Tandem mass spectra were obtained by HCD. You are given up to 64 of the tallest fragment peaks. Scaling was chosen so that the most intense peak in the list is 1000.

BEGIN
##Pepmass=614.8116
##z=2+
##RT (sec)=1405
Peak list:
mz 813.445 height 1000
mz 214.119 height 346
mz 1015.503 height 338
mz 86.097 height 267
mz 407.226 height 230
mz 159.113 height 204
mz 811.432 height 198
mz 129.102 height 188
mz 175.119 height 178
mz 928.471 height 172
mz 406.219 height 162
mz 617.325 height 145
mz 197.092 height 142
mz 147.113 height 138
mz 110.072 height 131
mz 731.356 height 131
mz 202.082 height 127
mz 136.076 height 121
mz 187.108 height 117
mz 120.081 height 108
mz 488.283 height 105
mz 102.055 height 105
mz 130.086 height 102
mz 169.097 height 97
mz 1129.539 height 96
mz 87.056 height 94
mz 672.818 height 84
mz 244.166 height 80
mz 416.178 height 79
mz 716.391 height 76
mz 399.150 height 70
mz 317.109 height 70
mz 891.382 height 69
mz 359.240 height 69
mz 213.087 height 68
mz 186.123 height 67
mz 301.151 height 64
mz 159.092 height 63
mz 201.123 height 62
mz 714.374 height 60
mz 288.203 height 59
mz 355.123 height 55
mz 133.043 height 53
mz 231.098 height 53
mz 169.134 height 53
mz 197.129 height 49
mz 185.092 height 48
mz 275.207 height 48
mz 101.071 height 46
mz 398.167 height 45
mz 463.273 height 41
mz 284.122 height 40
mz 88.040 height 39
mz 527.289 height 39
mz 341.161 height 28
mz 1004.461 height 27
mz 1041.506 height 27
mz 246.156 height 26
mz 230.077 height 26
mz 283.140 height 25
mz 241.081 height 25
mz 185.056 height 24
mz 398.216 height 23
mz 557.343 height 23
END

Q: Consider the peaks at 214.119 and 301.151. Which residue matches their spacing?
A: A difference of 87.032 is observed; it matches serine (S), residue mass 87.032.

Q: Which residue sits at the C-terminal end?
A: Arginine, R.

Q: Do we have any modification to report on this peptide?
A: The answer is no.

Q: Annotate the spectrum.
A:
mz,ion
175.12,y1 +R
288.20,y2 +I
359.24,y3 +A
488.28,y4 +E
617.33,y5 +E
716.39,y6 +V
813.45,y7 +P
407.23,y7++
928.47,y8 +D
1015.50,y9 +S
1129.54,y10 +N
214.12,b2 +VN
301.15,b3 +S
416.18,b4 +D
398.22,y7-H2O++
197.09,b2-NH3
283.14,b3-H2O
284.12,b3-NH3
398.17,b4-H2O
399.15,b4-NH3
186.12,a2
169.13,internal PV-CO
185.09,internal DP-CO
197.13,internal PV
202.08,internal NS
213.09,internal DP
317.11,internal NSD
86.10,Imm-L/I
87.06,Imm-N
88.04,Imm-D
102.06,Imm-E

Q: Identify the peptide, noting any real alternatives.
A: VNSDPVEEAIR
Posterior probability: 0.99